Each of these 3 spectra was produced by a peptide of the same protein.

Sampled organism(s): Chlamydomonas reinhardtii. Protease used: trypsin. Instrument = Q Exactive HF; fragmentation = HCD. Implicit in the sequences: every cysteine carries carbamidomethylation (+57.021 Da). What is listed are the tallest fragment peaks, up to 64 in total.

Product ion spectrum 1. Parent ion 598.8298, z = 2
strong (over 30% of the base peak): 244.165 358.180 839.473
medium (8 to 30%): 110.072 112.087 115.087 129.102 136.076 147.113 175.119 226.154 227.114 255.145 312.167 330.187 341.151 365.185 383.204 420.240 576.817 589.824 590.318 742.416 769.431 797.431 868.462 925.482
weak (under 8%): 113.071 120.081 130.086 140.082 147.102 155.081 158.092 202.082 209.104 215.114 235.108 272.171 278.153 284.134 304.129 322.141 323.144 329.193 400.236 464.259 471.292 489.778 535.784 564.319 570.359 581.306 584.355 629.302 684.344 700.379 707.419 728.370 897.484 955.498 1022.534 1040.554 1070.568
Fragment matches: 175.119 -> y1; 272.171 -> y2; 329.193 -> y3; 400.236 -> y4; 584.355 -> y6; 742.416 -> y8; 839.473 -> y9; 420.240 -> y9++; 202.082 -> b3; 358.180 -> b4; 684.344 -> b8; 797.431 -> b9; 868.462 -> b10; 925.482 -> b11; 1022.534 -> b12; 158.092 -> y1-NH3; 255.145 -> y2-NH3; 312.167 -> y3-NH3; 383.204 -> y4-NH3; 489.778 -> y10-NH3++; 341.151 -> b4-NH3; 330.187 -> a4; 769.431 -> a9; 897.484 -> a11; 589.824 -> prec-H2O++; 590.318 -> prec-NH3++; 155.081 -> int(PG); 112.087 -> Imm-R-NH3
Sequences that fit:
- GGSRPGTAIAGPR: 99%

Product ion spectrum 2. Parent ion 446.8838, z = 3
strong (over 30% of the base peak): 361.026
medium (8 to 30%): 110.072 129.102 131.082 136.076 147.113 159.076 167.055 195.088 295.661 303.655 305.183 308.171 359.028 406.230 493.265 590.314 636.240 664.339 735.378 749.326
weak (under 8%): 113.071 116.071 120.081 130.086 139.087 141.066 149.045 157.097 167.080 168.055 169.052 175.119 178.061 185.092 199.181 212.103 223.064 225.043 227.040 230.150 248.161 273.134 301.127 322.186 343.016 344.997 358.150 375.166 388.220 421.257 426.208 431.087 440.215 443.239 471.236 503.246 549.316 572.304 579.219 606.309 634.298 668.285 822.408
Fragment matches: 147.113 -> y1; 248.161 -> y2; 305.183 -> y3; 406.230 -> y4; 493.265 -> y5; 590.314 -> y6; 295.661 -> y6++; 308.171 -> b3; 471.236 -> b4; 634.298 -> b5; 749.326 -> b6; 375.166 -> b6++; 129.102 -> y1-H2O; 130.086 -> y1-NH3; 230.150 -> y2-H2O; 116.071 -> y2-NH3++; 388.220 -> y4-H2O; 572.304 -> y6-H2O; 443.239 -> a4; 358.150 -> int(GHY); 579.219 -> int(HYYD); 110.072 -> Imm-H; 136.076 -> Imm-Y
Sequences that fit:
- LGHYYDPSTGTK: 99%

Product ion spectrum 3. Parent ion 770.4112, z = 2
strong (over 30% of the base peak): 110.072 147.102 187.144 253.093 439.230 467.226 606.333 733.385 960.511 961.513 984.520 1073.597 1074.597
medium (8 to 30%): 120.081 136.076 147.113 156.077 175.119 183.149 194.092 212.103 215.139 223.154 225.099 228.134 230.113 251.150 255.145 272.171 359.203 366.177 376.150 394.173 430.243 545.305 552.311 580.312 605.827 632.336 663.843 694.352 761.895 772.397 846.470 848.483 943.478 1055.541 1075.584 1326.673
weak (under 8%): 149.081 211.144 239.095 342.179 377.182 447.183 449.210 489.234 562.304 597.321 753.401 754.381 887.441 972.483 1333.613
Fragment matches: 175.119 -> y1; 272.171 -> y2; 359.203 -> y3; 545.305 -> y5; 632.336 -> y6; 733.385 -> y7; 846.470 -> y8; 960.511 -> y9; 1073.597 -> y10; 605.827 -> y11++; 215.139 -> b2; 467.226 -> b4; 580.312 -> b5; 694.352 -> b6; 255.145 -> y2-NH3; 342.179 -> y3-NH3; 943.478 -> y9-NH3; 597.321 -> y11-NH3++; 449.210 -> b4-H2O; 562.304 -> b5-H2O; 187.144 -> a2; 439.230 -> a4; 552.311 -> a5; 761.895 -> prec-NH3++; 223.154 -> int(HI-CO); 225.099 -> int(DH-CO); 228.134 -> int(IN); 251.150 -> int(HI); 253.093 -> int(DH); 366.177 -> int(LDH); 110.072 -> Imm-H; 961.513 -> y9 isotope
Sequences that fit:
- TLDHINLTSSVSPR: 99%

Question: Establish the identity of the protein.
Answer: Uncharacterized protein (CHLRE_12g484900v5, A0A2K3D1R4).

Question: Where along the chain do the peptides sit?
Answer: LGHYYDPSTGTK (103-114), TLDHINLTSSVSPR (115-128), GGSRPGTAIAGPR (273-285).

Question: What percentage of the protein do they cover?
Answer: Residues covered: 39; residues in the protein: 547; coverage: 7%.